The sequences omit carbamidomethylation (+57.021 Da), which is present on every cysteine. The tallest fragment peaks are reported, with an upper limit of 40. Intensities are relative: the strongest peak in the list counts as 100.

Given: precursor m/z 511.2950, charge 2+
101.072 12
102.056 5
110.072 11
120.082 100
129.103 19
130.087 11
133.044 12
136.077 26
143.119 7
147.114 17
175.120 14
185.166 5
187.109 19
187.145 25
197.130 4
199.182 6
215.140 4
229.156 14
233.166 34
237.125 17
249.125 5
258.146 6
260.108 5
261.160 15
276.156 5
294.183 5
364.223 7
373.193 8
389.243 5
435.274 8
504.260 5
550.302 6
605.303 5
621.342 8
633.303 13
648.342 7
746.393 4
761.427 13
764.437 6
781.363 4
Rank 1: FLLMQLEK
Reliability: 99%
Modifications: none
Formula: C48H80N10O12S
Share of listed intensity explained: 52%
Cleavages seen: 5 of 7
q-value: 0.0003
From protein: 2-dehydropantoate 2-reductase (CAALFM_C505140WA, A0A1D8PP61)
Residues: 202-209
Species: Candida albicans
Precursor neutral mass: 1020.575 Da
Fragment ions: immonium Q = 101.072 | immonium E = 102.056 | immonium F = 120.082 | y1-H2O = 129.103 | y1-NH3 = 130.087 | y1 = 147.114 | a2 = 233.166 | y2-H2O = 258.146 | internal-MQ = 260.108 | b2 = 261.160 | y2 = 276.156 | internal-LMQ = 373.193 | y3 = 389.243 | y5 = 648.342 | y6 = 761.427

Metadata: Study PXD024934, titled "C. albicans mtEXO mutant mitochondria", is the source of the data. The sample under study is from Candida albicans. Experimental condition: material: isolated mitochondria; extract: FASP trypsin digest. The proteins had been digested by trypsin. Precursors were fragmented using HCD; instrument: LTQ Orbitrap Elite.